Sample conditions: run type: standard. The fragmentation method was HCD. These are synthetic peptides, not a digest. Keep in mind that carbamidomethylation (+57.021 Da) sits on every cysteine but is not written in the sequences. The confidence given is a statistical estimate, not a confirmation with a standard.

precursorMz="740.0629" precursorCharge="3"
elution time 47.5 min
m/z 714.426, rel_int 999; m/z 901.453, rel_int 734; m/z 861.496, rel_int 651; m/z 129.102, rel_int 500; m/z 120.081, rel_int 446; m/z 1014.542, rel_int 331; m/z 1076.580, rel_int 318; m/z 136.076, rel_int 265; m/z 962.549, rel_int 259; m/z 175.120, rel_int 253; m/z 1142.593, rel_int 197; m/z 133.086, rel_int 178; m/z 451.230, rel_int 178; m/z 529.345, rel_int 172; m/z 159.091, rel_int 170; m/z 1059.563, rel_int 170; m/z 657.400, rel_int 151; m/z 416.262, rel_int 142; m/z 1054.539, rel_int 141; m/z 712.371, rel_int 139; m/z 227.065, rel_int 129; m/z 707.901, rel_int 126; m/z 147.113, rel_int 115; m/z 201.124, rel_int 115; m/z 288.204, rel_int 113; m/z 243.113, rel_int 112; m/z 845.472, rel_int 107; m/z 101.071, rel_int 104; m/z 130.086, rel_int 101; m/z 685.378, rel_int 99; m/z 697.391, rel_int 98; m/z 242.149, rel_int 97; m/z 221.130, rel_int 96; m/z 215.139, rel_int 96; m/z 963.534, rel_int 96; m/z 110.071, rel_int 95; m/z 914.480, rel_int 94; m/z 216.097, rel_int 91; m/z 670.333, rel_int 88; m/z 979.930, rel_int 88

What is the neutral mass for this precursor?
The value is 2217.167 Da, the product of (m/z − 1.00728) and 3.

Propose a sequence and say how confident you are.
1) WQRLTTDLQNTFGQLQLR, very high, 99%

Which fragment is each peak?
{"imm(Q)": 101.07, "imm(F)": 120.08, "imm(W)": 159.09, "y1": 175.12, "int(LT)": 215.14, "int(NT)": 216.10, "int(LQ)": 242.15, "y2": 288.20, "y3": 416.26, "b7^2+": 451.23, "y4": 529.35, "y5": 657.40, "b11-H2O^2+": 670.33, "b5": 685.38, "y6-NH3": 697.39, "y6": 714.43, "y7": 861.50, "b7": 901.45, "y8": 962.55, "b8": 1014.54, "y9-NH3": 1059.56, "y9": 1076.58, "b9": 1142.59}

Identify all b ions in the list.
b5, b7, b8 and b9.

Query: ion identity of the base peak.
m/z 714.426 represents y6, namely the last 6 residues (GQLQLR), charge 1+.